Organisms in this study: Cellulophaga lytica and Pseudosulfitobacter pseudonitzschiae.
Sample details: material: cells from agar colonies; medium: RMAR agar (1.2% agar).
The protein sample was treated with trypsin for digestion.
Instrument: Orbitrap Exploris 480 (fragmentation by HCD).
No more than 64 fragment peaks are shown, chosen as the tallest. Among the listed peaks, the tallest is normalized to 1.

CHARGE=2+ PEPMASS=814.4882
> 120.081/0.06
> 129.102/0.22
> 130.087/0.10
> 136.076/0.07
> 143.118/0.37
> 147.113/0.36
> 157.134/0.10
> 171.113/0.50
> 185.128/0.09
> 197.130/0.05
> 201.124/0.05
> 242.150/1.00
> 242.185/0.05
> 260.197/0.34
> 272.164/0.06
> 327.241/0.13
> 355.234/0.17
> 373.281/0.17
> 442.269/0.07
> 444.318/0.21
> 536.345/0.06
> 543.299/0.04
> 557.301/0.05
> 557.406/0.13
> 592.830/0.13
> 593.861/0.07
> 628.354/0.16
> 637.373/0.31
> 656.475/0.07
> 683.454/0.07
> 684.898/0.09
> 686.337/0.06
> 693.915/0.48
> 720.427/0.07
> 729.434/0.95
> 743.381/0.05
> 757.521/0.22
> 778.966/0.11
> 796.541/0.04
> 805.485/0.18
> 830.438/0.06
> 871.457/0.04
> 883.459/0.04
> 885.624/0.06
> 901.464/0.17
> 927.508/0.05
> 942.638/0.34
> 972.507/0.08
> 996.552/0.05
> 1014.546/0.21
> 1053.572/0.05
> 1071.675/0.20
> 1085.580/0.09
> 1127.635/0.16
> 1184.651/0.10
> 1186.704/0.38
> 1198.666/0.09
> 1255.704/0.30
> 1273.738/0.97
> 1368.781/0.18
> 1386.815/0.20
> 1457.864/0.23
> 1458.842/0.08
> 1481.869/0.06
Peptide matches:
1) AVALSDEGKTVLALLK: very high, 99%
Modifications: none
Elemental formula: C73H130N18O23
Theoretical neutral mass: 1626.9556 Da
Mass error: +3.8 ppm
Bonds covered: 15 of 15
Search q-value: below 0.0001
Precursor neutral mass: 1626.962 Da
Stretches of unproven order: none
Interpreted peaks: 129.102 y1-H2O, 130.087 y1-NH3, 143.118 a2, 147.113 y1, 157.134 int. AL-CO, 171.113 b2, 185.128 int. AL, 201.124 int. LS, 242.150 b3, 242.185 y2-H2O, 260.197 y2, 327.241 a4, 355.234 b4, 373.281 y3, 442.269 b5, 444.318 y4, 536.345 y10++, 557.301 b6, 557.406 y5, 592.830 b12++, 593.861 y11++, 628.354 b13++, 637.373 y12++, 656.475 y6, 684.898 b14++, 686.337 b7, 693.915 y13++, 720.427 y14-H2O++, 729.434 y14++, 757.521 y7, 778.966 y15++, 805.485 precursor-H2O++, 871.457 b9, 885.624 y8, 942.638 y9, 972.507 b10, 1053.572 b11-H2O, 1071.675 y10, 1184.651 b12, 1186.704 y11, 1255.704 b13, 1273.738 y12, 1368.781 b14, 1386.815 y13, 1457.864 y14, 1481.869 b15